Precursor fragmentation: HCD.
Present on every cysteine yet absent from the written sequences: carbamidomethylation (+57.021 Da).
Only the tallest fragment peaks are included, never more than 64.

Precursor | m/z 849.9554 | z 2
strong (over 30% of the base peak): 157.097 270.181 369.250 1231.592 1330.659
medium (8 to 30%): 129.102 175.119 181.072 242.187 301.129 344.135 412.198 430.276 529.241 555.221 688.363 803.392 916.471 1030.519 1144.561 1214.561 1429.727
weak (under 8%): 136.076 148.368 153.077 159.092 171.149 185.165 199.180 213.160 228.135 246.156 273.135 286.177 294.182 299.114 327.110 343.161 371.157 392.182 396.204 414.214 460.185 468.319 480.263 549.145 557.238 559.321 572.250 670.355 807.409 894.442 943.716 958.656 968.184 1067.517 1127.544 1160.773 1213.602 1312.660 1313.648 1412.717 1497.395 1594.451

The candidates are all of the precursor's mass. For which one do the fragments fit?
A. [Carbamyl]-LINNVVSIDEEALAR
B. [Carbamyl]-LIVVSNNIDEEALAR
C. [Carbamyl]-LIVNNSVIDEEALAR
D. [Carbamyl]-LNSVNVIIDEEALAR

Answer: B ([Carbamyl]-LIVVSNNIDEEALAR).

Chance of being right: 99%
Ions assigned: y1 175.119, y2 246.156, y4 430.276, y5 559.321, y6 688.363, y7 803.392, y8 916.471, y9 1030.519, y10 1144.561, y11 1231.592, y12 1330.659, y13 1429.727, b1 157.097, b2 270.181, b3 369.250, b4 468.319, y6-H2O 670.355, y10-NH3 1127.544, y11-NH3 1214.561, y12-H2O 1312.660, a1 129.102, a2 242.187, internal IV-CO 185.165, internal IV 213.160, internal NI 228.135, internal VVS 286.177, internal NID 343.161